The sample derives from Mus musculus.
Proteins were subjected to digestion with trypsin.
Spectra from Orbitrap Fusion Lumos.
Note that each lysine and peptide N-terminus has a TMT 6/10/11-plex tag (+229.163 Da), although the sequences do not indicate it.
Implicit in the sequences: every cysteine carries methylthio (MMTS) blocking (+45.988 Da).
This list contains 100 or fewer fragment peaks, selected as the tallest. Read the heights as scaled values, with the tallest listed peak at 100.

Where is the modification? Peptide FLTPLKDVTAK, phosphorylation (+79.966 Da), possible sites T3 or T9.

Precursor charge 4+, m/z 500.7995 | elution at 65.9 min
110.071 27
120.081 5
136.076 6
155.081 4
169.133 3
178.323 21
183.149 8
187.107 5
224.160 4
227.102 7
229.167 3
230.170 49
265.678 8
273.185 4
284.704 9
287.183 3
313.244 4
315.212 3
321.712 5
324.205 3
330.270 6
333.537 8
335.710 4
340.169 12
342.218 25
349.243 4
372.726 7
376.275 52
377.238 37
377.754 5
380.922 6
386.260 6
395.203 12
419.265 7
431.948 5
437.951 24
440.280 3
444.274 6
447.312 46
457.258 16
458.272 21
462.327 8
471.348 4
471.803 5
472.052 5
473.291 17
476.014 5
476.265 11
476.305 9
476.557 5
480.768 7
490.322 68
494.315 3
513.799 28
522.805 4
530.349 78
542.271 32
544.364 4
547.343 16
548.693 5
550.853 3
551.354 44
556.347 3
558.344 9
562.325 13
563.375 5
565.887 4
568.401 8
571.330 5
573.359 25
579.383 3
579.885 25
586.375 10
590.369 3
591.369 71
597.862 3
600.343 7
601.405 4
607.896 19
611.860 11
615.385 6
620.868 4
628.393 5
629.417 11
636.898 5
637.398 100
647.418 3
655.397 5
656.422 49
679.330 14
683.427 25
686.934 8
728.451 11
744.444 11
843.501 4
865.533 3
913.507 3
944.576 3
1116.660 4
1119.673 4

FLTPLKDVT[+79.9663]AK, modified at T9. The ion evidence from b6++ at 579.885, b3 at 591.369 and b7++ at 637.398 matches a modified T9 and not a modification on T3.

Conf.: 99%
Peak identities: 376.275 is y1 | 447.312 is y2 | 224.160 is y2++ | 600.343 is y6++ | 377.238 is b1 | 490.322 is b2 | 591.369 is b3 | 579.885 is b6++ | 637.398 is b7++ | 686.934 is b8++ | 530.349 is y3-H3PO4 | 265.678 is y3-H3PO4++ | 629.417 is y4-H3PO4 | 315.212 is y4-H3PO4++ | 744.444 is y5-H3PO4 | 372.726 is y5-H3PO4++ | 551.354 is y6-H3PO4++ | 607.896 is y7-H3PO4++ | 656.422 is y8-H3PO4++ | 573.359 is b3-H2O | 628.393 is b7-H2O++ | 728.451 is b9-H3PO4++ | 349.243 is a1 | 462.327 is a2 | 563.375 is a3 | 476.305 is p-H3PO4++++ | 471.348 is int(LK) | 473.291 is int(KD) | 568.401 is int(PLK) | 586.375 is int(LKD) | 683.427 is int(PLKD) | 120.081 is immonium F | 230.170 is cleaved tag | 476.557 is p-H3PO4++++ M+1